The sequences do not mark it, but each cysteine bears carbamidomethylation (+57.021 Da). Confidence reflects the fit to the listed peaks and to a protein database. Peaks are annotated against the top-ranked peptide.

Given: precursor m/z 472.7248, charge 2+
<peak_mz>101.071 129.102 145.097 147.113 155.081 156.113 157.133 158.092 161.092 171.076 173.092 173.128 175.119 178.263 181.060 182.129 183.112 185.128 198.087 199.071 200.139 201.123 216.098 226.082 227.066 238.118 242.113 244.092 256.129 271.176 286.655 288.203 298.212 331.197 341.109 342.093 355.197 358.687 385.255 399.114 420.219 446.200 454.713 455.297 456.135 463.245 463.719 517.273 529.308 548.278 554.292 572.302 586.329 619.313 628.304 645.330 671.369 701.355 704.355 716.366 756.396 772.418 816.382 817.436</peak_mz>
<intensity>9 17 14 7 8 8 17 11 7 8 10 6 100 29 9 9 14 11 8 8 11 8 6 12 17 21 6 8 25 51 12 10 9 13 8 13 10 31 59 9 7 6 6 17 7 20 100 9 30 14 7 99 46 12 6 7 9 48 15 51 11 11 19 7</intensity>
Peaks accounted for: 175.12 [y1]; 288.20 [y2]; 385.26 [y3]; 529.31 [y5]; 586.33 [y6]; 701.36 [y7]; 816.38 [y8]; 244.09 [b2]; 158.09 [y1-NH3]; 271.18 [y2-NH3]; 226.08 [b2-H2O]; 227.07 [b2-NH3]; 341.11 [b3-H2O]; 342.09 [b3-NH3]; 399.11 [b4-NH3]; 456.14 [b5-NH3]; 101.07 [a1]; 216.10 [a2]; 463.72 [precursor-H2O++]; 242.11 [GSP internal]; 355.20 [GSPI internal]
Proposed sequence: QDDGGSPIR, probability 0.99
Chemical formula: C37H61N13O16
Theoretical neutral mass: 943.4359 Da
Explained intensity: 48%
Backbone bonds with an ion: 7 of 8
Protein match: Neural cell adhesion molecule 1 (NCAM1, A0A2I3NI70)
Position in protein: 692-700
Observed mass: 943.435 Da
Order not shown by the fragments: G5-S6
Probably co-isolated: LDPAQSASR [z=2] - 420.22 [y4]; 548.28 [y5]; 619.31 [y6]; 716.37 [y7]

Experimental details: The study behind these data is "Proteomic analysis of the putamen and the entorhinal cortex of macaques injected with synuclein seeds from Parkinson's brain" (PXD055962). Sample details: organism: Papio (baboon). The digestion used trypsin. Fragmentation by HCD; spectra measured on Orbitrap Fusion Lumos.